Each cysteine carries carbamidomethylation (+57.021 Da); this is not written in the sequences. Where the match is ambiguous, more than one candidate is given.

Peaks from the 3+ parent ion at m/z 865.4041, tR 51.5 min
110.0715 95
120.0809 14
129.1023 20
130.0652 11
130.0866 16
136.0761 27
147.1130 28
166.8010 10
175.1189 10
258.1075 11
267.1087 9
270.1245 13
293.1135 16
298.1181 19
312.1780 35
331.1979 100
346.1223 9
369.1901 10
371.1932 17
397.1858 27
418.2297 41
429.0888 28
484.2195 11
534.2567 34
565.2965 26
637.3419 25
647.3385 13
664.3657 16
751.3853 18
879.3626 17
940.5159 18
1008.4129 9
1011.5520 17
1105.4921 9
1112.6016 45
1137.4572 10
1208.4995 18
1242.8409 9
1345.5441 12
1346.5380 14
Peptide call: [-17.0265]-QWVSEEHEEAHHTAYLVFSPSK (confidence 99%)
Mods: cyclisation to pyroglutamate on the N-terminus | Formula: C118H164N30O37 | Mass error: +1.2 ppm | Explained intensity: 74% | Protein: Alpha-2-macroglobulin (A2M, P01023) | Residues: 435-456 | Species: Homo sapiens | Residues whose order the peaks leave open: Q1-W2, E5-H7, Y15-L16, P20-S21
Interpreted peaks: 147.1130 -> y1 | 331.1979 -> y3 | 418.2297 -> y4 | 565.2965 -> y5 | 664.3657 -> y6 | 940.5159 -> y8 | 1011.5520 -> y9 | 1112.6016 -> y10 | 298.1181 -> b2 | 397.1858 -> b3 | 484.2195 -> b4 | 879.3626 -> b7 | 1008.4129 -> b8 | 1137.4572 -> b9 | 1208.4995 -> b10 | 1345.5441 -> b11 | 129.1023 -> y1-H2O | 130.0866 -> y1-NH3 | 647.3385 -> y6-NH3 | 270.1245 -> a2 | 369.1901 -> a3 | 267.1087 -> EH internal | 346.1223 -> SEE internal | 110.0715 -> imm H | 120.0809 -> imm F | 136.0761 -> imm Y | 1346.5380 -> b11 M+1

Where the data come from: The sample was sourced from Homo sapiens. The sample: clinical group: histologically normal; time: adult; material: monocytes; extract: SDS-PAGE gel protein fractionation; method: gel fractionation, LTQ Orbitrap Velos; fraction: 18. Fragmentation by HCD.